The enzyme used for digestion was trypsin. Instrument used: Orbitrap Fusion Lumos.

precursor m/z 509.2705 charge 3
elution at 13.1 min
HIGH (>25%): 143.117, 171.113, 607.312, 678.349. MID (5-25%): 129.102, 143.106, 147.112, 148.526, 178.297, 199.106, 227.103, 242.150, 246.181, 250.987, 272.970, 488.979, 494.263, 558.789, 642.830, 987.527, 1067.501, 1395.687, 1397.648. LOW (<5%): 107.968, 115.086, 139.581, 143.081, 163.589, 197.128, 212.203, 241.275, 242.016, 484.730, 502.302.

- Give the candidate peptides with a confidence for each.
  AVAAPEGGNKENAAVK (99%)

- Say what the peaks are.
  {"y1": 147.112, "y2": 246.181, "y5": 502.302, "y10": 987.527, "y10^2": 494.263, "y11^2": 558.789, "y12^2": 607.312, "y13^2": 642.830, "y14^2": 678.349, "b2": 171.113, "b3": 242.150, "y1-H2O": 129.102, "a2": 143.117, "internal AA-CO": 115.086, "internal AA": 143.081, "internal PE-CO": 199.106, "internal PE": 227.103}